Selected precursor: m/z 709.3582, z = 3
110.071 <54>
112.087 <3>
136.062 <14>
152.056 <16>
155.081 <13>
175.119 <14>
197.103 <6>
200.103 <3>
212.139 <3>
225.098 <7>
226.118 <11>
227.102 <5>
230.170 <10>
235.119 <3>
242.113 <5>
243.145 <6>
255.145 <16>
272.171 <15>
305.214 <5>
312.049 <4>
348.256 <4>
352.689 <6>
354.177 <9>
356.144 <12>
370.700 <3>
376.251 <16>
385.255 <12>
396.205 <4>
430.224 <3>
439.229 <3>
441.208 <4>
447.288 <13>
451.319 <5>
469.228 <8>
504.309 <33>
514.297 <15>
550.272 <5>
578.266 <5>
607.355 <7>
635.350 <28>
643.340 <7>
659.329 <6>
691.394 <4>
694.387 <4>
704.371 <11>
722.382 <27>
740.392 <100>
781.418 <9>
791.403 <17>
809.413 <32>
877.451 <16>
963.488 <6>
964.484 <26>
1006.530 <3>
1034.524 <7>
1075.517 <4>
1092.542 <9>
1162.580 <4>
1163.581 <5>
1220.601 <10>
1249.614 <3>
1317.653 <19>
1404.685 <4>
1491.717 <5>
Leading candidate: [TMTpro]-AAGMSSPGAQSHPEELPR
How sure: 99%
Formula: C83[13C]7H145N25[15N]2O30S; Monoisotopic mass: 2125.0547 Da; Error: -0.9 ppm; Explained intensity: 90%; Bond coverage: 17 of 17; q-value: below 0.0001; Protein match: Unconventional myosin-IXb (MYO9B, Q13459); Observed mass: 2125.053 Da; Residues the ladder does not order: none
Annotated peaks: 110.071 = immonium H, 112.087 = immonium R-NH3, 155.081 = int PG, 175.119 = y1, 197.103 = int SH-CO, 200.103 = int AQ, 225.098 = int SH, 226.118 = int PGA, 227.102 = int PE, 235.119 = int HP, 242.113 = int SPG, 255.145 = y2-NH3, 272.171 = y2, 305.214 = tag ion, 348.256 = a1, 354.177 = int PGAQ, 356.144 = int PEE, 370.700 = y6²⁺, 376.251 = b1, 385.255 = y3, 430.224 = y7-H2O²⁺, 439.229 = y7²⁺, 441.208 = int PGAQS, 447.288 = b2, 469.228 = int PEEL, 504.309 = b3, 514.297 = y4, 578.266 = int PGAQSH, 607.355 = a4, 635.350 = b4, 643.340 = y5, 659.329 = y12²⁺, 694.387 = a5, 704.371 = b5-H2O, 722.382 = b5, 740.392 = y6, 781.418 = a6, 791.403 = b6-H2O, 809.413 = b6, 877.451 = y7, 963.488 = b8, 964.484 = y8, 1006.530 = a9, 1034.524 = b9, 1075.517 = y9-NH3, 1092.542 = y9, 1162.580 = b10, 1163.581 = y10, 1220.601 = y11, 1249.614 = b11, 1317.653 = y12, 1404.685 = y13, 1491.717 = y14

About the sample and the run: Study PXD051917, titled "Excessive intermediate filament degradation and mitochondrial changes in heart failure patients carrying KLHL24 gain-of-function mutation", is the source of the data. The origin of the sample is Homo sapiens. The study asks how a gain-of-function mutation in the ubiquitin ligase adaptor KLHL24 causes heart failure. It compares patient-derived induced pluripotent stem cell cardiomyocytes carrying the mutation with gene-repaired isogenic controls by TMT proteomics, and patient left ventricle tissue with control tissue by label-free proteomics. Enzyme used for proteolysis: trypsin. Mass spectrometer: Orbitrap Exploris 480. Fragmentation method: HCD.